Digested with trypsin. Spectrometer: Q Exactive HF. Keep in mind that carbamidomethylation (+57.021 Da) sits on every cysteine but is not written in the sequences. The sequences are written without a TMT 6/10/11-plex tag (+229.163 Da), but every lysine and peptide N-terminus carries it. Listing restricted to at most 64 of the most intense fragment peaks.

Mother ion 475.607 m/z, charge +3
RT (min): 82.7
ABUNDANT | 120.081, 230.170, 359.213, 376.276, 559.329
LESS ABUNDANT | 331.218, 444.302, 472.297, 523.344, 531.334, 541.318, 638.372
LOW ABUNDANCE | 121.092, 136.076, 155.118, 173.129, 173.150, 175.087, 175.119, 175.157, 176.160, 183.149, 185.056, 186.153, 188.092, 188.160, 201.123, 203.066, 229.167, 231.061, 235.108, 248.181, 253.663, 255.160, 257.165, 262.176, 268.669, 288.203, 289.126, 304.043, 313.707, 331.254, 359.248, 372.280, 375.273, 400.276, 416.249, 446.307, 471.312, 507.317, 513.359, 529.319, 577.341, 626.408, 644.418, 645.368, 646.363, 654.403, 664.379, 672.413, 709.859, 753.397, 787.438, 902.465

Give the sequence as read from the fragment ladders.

A neutral mass of 1423.799 Da follows from the precursor at m/z 475.607 with charge 3+.

Start at 19.018 (water plus a proton) and follow the y series from the C-terminus:
y1 376.276: +357.258 = K(+229.16)
y2 523.344: +147.068 = F
y3 638.372: +115.028 = D
y4 753.397: +115.025 = D
End of the y ladder to MH+: 671.41 = residues left unassigned

We read the b series from the N-terminus, starting from a proton (1.007):
b1 359.213: +358.206 = E with the terminal +229.16
b2 472.297: +113.084 = L/I
b3 559.329: +87.032 = S
b4 672.413: +113.084 = L/I
b5 787.438: +115.025 = D
b6 902.465: +115.027 = D
Delta mass, final b ion to full peptide (MH+ minus water): 504.33 = perhaps F + K(+229.16) (order unknown)

The peptide comes out as ELSLDDFK, calculated mass 1423.796 Da. Telling L from I takes more than these masses.

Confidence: almost certain
Fragment annotation:
- 120.081: imm F
- 173.129: int LS-28
- 201.123: int LS
- 203.066: int DD-28
- 230.170: tag ion
- 231.061: int DD
- 253.663: y2-17^2
- 262.176: y2^2
- 331.218: a1
- 359.213: b1
- 359.248: y1-17
- 376.276: y1
- 444.302: a2
- 472.297: b2
- 523.344: y2
- 531.334: a3
- 541.318: b3-18
- 559.329: b3
- 638.372: y3
- 644.418: a4
- 654.403: b4-18
- 672.413: b4
- 753.397: y4
- 787.438: b5
- 902.465: b6